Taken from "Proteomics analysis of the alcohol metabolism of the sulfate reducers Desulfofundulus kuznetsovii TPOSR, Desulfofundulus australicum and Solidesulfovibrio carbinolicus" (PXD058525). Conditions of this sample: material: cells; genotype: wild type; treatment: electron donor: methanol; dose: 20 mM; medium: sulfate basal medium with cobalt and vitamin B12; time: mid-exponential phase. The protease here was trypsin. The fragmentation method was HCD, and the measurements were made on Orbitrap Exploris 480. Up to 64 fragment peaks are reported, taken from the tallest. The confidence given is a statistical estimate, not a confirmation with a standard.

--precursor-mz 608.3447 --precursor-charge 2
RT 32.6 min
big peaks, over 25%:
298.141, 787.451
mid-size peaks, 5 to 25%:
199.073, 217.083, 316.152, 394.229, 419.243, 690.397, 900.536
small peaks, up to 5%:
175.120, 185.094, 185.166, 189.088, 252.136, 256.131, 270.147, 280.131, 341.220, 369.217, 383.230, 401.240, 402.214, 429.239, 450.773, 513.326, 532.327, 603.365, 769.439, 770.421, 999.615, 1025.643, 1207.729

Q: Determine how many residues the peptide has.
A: Length: 11 residues.

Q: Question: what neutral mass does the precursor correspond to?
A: 1214.675 Da, i.e. (m/z − 1.00728) × 2.

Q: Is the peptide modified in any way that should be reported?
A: No modification to report.

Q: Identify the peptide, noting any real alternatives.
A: ESVLPSAIPFR
Estimated confidence: 0.99

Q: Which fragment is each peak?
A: y1 at 175.120, int(PS) at 185.094, a2 at 189.088, b2-H2O at 199.073, b2 at 217.083, int(PSA) at 256.131, b3-H2O at 298.141, b3 at 316.152, int(LPSA) at 369.217, y7^2 at 394.229, a4 at 401.240, y3-NH3 at 402.214, y3 at 419.243, b4 at 429.239, y8^2 at 450.773, y4 at 532.327, y5 at 603.365, y6 at 690.397, y7-H2O at 769.439, y7-NH3 at 770.421, y7 at 787.451, y8 at 900.536

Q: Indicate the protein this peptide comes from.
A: Transketolase (tkt, A0A4P6HQN8, Solidesulfovibrio carbinolicus), residues 596 to 606.

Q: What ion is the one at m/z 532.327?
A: m/z 532.327 is labelled y4, which refers to the last 4 residues (IPFR), charge 1+.

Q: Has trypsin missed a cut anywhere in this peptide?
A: It has none.